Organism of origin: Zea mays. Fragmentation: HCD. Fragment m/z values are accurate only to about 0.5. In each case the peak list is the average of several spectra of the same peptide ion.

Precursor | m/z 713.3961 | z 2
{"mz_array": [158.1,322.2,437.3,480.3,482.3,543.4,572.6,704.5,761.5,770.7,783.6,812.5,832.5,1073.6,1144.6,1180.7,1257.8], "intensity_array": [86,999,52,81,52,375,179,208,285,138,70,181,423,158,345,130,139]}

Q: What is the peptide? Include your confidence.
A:
  APIAQLAGHSYAVK (0.99)

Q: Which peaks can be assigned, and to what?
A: y4+ 480.3; y7+ 761.5; y8+ 832.5; y10+ 1073.6; y11+ 1144.6; b12+ 1180.7; y12+ 1257.8

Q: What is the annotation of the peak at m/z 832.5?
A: Ion: y8+. m/z: 832.5. Corresponds to the last 8 residues (AGHSYAVK), charge 1+.

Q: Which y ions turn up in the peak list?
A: y4, y7, y8, y10, y11 and y12.

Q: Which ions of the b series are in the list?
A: b12.